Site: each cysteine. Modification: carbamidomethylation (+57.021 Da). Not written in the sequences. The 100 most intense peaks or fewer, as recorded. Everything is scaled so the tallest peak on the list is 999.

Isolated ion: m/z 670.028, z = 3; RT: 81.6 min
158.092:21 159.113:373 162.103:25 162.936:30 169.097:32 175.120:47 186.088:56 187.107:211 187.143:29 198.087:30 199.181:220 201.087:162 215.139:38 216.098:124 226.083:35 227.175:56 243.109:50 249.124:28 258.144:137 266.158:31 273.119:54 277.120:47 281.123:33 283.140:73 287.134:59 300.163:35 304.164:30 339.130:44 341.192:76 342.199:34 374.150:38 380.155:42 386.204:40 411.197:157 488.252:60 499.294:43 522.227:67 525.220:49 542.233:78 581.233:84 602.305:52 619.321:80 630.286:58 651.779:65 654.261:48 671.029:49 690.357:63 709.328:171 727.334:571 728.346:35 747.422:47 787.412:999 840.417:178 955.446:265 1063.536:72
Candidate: LISQGASAVILDLPSSDGHK
Confidence in the match: 45%
Other possibilities: LLSQGASAVILDLPSSDGHK, 45%
The sequence fits with Ile and with Leu.
Identified fragments for the first candidate: 198.087 -> internal-GAS-H2O; 199.181 -> a(2); 216.098 -> internal-GAS; 227.175 -> b(2); 258.144 -> internal-SAV; 266.158 -> y(2)-H2O; 273.119 -> internal-SQG; 287.134 -> internal-GASA; 341.192 -> y(3); 342.199 -> y(3)+i; 386.204 -> internal-ISQG; 581.233 -> internal-PSSDGH; 630.286 -> y(6); 709.328 -> y(7)-H2O; 727.334 -> y(7); 840.417 -> y(8); 955.446 -> y(9)

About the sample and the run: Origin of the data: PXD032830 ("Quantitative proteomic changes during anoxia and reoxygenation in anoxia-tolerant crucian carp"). Sample details: organism: Carassius carassius. The enzyme used for digestion was trypsin. Instrument of acquisition: Q Exactive.